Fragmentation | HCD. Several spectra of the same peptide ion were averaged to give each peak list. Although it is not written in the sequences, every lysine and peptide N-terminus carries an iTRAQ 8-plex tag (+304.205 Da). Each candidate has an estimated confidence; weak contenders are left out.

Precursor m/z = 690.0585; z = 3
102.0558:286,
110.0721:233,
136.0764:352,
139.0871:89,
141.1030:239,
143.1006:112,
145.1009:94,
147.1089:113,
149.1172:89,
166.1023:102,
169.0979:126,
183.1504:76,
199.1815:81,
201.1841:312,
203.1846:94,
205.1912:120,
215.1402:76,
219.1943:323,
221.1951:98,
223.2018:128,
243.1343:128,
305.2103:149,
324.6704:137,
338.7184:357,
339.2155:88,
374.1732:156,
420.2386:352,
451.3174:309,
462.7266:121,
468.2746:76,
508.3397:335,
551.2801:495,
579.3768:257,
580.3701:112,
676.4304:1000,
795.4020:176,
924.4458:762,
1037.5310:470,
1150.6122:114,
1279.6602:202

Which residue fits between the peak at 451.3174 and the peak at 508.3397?
They sit 57.0223 apart, and that matches glycine (G) (residue mass 57.0215).

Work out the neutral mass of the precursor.
By the relation M = (m/z − 1.00728) × 3, M is 2067.154 Da.

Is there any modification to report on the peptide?
Negative.

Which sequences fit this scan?
* DMPFELIEIPAGK: 99%

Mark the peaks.
676.43: y4 | 924.45: b5 | 551.28: b2 | 1037.53: b6 | 338.72: y4++ | 420.24: b1 | 508.34: y2 | 451.32: y1 | 102.06: E immonium | 579.38: y3 | 141.10: int PA-CO | 1279.66: b8 | 795.40: b4 | 374.17: int PFE | 305.21: tag ion | 243.13: int EL | 169.10: int PA | 1150.61: b7 | 580.37: y3 M+1 | 339.22: y4++ M+1 | 215.14: int EL-CO

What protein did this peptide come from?
Ribosomal RNA large subunit methyltransferase H (rlmH, P0A8I8), residues 30 to 42.

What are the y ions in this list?
y1, y2, y3 and y4.

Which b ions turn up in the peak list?
b1, b2, b4, b5, b6, b7 and b8.

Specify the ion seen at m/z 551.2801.
m/z 551.2801, ion b2, the first 2 residues (DM), charge 1+.